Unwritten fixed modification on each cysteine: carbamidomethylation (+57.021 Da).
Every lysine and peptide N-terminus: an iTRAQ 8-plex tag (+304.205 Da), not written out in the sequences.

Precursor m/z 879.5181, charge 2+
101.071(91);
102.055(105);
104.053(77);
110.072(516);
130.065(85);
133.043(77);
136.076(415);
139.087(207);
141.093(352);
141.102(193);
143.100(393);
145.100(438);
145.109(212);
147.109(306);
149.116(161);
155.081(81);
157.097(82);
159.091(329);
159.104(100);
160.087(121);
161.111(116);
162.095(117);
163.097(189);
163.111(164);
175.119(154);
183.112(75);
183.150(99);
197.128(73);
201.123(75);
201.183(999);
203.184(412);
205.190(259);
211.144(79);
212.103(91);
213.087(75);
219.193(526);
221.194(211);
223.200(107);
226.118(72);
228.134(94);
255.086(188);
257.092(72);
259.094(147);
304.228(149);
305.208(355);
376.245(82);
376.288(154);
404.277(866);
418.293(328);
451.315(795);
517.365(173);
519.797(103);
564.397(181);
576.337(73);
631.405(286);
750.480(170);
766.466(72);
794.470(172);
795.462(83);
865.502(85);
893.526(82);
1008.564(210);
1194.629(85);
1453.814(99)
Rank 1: VLNYVDWIK
Estimated probability: 99%
Other contenders: n/a
Modifications: only the fixed ones | Molecular formula: C70[13C]14H132N18[15N]2O20 | Mass error: -6.9 ppm | Explained intensity: 33% | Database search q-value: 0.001 | Source protein: Complement C1r subcomponent (C1R, P00736) | Position in protein: 690-698
Annotation: imm Y (136.076) | imm W (159.091) | cleaved tag (305.208) | a1 (376.288) | b1 (404.277) | y1 (451.315) | b2 (517.365) | y2 (564.397) | b3 (631.405) | y3 (750.480) | a4 (766.466) | b4 (794.470) | y4 (865.502) | b5 (893.526) | b6 (1008.564) | b7 (1194.629)

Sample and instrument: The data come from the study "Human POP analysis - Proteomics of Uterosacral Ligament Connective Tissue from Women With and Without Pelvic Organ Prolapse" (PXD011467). Origin (species): Homo sapiens. The sample: material: uterosacral ligament connective tissue. The proteins had been digested by trypsin. Note that the instrument was Q Exactive.